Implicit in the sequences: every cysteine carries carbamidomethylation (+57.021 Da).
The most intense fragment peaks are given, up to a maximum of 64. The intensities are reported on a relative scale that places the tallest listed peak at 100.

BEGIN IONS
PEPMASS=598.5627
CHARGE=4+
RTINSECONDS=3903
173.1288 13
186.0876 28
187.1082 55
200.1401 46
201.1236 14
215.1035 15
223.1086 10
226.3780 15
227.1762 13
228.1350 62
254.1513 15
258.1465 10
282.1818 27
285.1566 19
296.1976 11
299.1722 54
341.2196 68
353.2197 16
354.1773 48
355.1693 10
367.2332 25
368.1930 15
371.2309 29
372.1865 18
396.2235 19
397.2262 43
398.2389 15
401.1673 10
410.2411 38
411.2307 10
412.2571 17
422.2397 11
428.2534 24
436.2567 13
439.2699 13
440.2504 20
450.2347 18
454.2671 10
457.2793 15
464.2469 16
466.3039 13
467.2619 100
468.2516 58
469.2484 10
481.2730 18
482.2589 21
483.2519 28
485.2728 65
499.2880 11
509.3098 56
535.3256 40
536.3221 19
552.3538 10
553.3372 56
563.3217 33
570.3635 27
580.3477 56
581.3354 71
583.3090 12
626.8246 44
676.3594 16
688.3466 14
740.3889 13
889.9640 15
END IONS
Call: DVEGIVGLEQVSSLGDGPPGGRPR
Match probability: 0.90
Formula: C101H167N31O36
Error: +1.1 ppm
Explained intensity: 15%
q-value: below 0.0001
Protein: Myosin-14 (MYH14, Q7Z406)
Protein's organism: Homo sapiens
Measured neutral mass: 2390.222 Da
Order not fixed by the main ion series: D1-V2, E3-G4, I5-V6, G7-E9, S13-L14, G15-D16, G17-R24
Assignments:
| m/z | ion |
|---|---|
| 187.11 | a2 |
| 215.10 | b2 |
| 397.23 | y8++ |
| 401.17 | b4 |
| 483.25 | y10++ |
| 583.31 | y12++ |
| 626.82 | y13++ |
| 676.36 | y14++ |
| 740.39 | y15++ |
| 889.96 | y18++ |

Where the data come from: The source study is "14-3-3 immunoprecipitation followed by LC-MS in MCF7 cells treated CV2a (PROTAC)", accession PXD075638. Organism of origin: Homo sapiens. Experimental condition: strain: MCF7; material: cells; extract: pan-14-3-3 immunoprecipitation. Protein cleavage by trypsin. The peptide ions were fragmented by HCD; the mass spectrometer was Orbitrap Exploris 480.